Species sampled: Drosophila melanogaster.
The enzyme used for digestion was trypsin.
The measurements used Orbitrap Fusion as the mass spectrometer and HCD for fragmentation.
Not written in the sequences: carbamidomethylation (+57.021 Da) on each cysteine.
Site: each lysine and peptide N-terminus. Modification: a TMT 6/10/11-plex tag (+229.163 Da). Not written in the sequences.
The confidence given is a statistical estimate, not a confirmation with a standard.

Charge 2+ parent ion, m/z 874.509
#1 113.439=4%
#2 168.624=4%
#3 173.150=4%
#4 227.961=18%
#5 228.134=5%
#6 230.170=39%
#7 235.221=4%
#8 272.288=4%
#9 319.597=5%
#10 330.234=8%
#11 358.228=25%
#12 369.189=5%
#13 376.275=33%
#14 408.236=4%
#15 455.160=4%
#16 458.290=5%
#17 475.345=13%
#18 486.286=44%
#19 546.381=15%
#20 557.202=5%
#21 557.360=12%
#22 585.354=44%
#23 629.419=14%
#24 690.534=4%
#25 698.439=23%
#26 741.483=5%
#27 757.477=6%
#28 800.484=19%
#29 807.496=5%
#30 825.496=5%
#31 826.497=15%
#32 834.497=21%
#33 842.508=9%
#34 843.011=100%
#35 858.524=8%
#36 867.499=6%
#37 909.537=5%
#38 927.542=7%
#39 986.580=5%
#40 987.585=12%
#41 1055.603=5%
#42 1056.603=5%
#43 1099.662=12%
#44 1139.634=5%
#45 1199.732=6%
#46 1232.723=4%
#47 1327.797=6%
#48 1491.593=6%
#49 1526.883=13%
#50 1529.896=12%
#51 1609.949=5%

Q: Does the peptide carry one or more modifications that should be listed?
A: Yes: oxidation on M8.

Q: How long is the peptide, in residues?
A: 11 residues long.

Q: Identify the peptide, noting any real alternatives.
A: QQVIQTQM(+15.99)AVK, high, 99%

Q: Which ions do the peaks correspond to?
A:
intact tag	230.17
a1	330.23
b1	358.23
y1	376.28
a2	458.29
y2	475.35
b2	486.29
y3	546.38
a3	557.36
b3	585.35
y4-64	629.42
b4	698.44
y5-64	757.48
b5	826.50
parent-64^2	842.51
y6-64	858.52
b6-18	909.54
b6	927.54
y7-64	986.58
b7	1055.60
b7 isotope	1056.60
y8-64	1099.66

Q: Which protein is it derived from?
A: Spectrin beta chain (beta-Spec, Q00963), residues 1422 to 1432; it is shared, with other genes numbering 1.

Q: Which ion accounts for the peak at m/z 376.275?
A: That peak, m/z 376.275, is y1: the last residue (K), charge 1+.

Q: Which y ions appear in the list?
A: y1, y2 and y3.